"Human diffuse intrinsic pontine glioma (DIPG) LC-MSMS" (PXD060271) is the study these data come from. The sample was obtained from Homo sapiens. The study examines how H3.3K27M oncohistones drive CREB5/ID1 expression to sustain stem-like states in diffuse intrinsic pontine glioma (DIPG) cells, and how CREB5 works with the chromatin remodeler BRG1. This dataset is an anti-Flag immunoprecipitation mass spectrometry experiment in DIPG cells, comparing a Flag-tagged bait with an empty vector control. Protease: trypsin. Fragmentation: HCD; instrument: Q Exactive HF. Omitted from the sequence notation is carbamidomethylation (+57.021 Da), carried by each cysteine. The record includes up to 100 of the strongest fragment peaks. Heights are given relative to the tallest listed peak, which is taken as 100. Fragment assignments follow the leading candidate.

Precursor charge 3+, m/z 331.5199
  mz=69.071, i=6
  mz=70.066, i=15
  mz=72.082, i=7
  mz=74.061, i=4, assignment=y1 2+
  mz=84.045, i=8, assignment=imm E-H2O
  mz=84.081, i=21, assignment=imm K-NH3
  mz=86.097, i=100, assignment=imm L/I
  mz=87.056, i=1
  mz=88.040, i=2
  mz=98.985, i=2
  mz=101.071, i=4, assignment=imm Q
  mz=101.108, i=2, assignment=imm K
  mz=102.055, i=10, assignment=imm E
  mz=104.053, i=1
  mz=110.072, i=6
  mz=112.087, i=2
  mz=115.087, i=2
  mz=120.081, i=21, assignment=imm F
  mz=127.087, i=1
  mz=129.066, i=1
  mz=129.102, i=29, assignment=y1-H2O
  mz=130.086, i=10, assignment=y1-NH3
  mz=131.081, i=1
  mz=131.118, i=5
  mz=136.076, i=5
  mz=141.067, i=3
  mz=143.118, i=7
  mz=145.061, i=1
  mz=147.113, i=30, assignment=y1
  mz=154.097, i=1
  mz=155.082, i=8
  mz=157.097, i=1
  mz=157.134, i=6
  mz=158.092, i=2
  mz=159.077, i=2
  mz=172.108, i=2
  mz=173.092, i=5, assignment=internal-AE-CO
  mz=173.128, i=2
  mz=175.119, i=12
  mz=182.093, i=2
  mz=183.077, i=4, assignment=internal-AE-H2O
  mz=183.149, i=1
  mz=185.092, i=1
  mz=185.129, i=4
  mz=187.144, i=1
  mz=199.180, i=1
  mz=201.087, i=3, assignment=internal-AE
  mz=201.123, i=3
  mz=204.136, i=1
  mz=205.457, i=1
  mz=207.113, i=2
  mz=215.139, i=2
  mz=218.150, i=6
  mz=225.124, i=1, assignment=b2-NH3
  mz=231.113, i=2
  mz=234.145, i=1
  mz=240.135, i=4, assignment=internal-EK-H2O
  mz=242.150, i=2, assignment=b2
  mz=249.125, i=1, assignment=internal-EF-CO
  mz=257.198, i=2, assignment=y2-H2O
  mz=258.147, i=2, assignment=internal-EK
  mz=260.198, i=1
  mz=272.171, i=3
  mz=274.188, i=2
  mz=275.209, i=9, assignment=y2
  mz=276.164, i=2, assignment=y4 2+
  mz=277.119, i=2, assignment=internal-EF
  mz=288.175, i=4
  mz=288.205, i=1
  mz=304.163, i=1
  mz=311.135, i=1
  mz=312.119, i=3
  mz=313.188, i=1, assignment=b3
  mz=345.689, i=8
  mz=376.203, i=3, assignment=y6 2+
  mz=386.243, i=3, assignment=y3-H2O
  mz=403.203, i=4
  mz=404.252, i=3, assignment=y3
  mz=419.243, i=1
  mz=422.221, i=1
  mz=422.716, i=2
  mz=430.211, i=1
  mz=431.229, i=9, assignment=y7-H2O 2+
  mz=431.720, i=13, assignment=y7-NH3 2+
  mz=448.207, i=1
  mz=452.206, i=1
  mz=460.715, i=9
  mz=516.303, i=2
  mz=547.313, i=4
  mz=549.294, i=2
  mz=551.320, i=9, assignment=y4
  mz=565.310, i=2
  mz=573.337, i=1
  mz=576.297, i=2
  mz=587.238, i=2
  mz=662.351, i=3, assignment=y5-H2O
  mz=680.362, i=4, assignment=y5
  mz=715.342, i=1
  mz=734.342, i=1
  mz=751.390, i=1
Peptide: IQAEFEKK
Confidence: 0.99
Not ruled out: none close
Elemental formula: C45H73N11O14
Calculated mass: 991.5338 Da
Mass error: +4.0 ppm
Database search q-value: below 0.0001
Protein: Splicing factor 3A subunit 3 (SF3A3, Q12874)
Location: 213-220
Organism: Homo sapiens
Precursor neutral mass: 991.538 Da